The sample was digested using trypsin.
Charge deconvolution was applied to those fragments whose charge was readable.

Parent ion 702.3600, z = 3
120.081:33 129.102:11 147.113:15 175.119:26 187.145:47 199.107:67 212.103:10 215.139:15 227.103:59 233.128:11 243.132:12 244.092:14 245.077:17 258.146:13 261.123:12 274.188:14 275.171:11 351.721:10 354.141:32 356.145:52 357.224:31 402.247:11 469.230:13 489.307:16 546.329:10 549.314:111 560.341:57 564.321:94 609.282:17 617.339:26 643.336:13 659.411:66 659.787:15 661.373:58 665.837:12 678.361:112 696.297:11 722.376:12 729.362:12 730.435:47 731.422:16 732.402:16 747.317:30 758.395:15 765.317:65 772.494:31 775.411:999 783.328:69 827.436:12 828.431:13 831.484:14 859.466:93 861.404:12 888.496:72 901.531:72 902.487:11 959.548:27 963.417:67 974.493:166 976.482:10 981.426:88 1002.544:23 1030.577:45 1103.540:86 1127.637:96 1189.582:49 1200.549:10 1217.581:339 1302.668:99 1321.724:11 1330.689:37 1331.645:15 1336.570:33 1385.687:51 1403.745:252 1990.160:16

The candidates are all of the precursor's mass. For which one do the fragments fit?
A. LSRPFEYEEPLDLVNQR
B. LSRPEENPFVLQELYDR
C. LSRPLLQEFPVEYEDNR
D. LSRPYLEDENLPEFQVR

(D)

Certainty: 99%
Peak labels: F immonium 120.081 | y1 175.119 | int. PE-CO 199.107 | int. LE-CO 215.139 | int. PE 227.103 | int. PY-CO 233.128 | int. LE 243.132 | int. EN 244.092 | int. ED 245.077 | int. PY 261.123 | y2 274.188 | b3 357.224 | y3 402.247 | y4 549.314 | b5 617.339 | b11 2+ 665.837 | y5 678.361 | b6 730.435 | int. PYLEDE 747.317 | y6-NH3 758.395 | y6 775.411 | b7 859.466 | y7 888.496 | b8 974.493 | y8 1002.544 | b9 1103.540 | a10 1189.582 | b10-NH3 1200.549 | b10 1217.581